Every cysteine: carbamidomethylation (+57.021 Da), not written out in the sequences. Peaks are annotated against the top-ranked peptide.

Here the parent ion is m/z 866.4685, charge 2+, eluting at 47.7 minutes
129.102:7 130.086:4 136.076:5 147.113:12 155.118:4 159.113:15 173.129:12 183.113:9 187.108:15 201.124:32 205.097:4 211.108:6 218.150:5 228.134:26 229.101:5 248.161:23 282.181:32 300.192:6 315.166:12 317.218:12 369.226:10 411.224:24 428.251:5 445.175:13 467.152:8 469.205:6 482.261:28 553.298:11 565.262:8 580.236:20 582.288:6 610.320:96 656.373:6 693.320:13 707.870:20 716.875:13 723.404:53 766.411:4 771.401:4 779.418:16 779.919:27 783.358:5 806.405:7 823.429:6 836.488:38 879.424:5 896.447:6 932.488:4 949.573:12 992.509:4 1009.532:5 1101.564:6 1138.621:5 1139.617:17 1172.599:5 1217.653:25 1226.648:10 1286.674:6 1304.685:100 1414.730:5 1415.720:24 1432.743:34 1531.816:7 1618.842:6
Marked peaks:
| m/z | ion |
|---|---|
| 129.102 | y1-H2O |
| 130.086 | y1-NH3 |
| 136.076 | imm(Y) |
| 147.113 | y1 |
| 159.113 | internal SV-CO |
| 173.129 | a2 |
| 183.113 | b2-H2O |
| 187.108 | internal SV |
| 201.124 | b2 |
| 211.108 | internal N[-17.0265]L |
| 228.134 | internal VQ |
| 248.161 | y2 |
| 282.181 | b3-H2O |
| 300.192 | b3 |
| 315.166 | internal SVQ |
| 411.224 | y3 |
| 428.251 | b4 |
| 482.261 | y4 |
| 553.298 | y5 |
| 610.320 | y6 |
| 707.870 | y14-H2O(2+) |
| 716.875 | y14(2+) |
| 723.404 | y7 |
| 766.411 | y15(2+) |
| 783.358 | b8 |
| 836.488 | y8 |
| 879.424 | b9-NH3 |
| 896.447 | b9 |
| 949.573 | y9 |
| 992.509 | b10-NH3 |
| 1009.532 | b10 |
| 1217.653 | y12 |
| 1286.674 | y13-H2O |
| 1304.685 | y13 |
| 1414.730 | y14-H2O |
| 1415.720 | y14-NH3 |
| 1432.743 | y14 |
| 1531.816 | y15 |
| 1618.842 | y16 |
Call: ISVQSNGN[-17.0265]LLIGAAYTK
Match probability: 35%
Next best: ISVQSN[-17.0265]GNLLIGAAYTK 35%
The site of the modification is ambiguous.
Observed mass: 1730.922 Da

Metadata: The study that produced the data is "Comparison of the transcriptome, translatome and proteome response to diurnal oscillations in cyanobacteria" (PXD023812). The sample analysed here came from Synechocystis sp. PCC 6803 substr. GT-I. Sample details: strain: PCC 6803 substrain GT-I; material: cells; medium: BG-11; setting: turbidostat photobioreactor, artificial day-night light regime, 7% CO2. The proteins had been digested by trypsin. The measurements used Q Exactive HF as the mass spectrometer and HCD for fragmentation.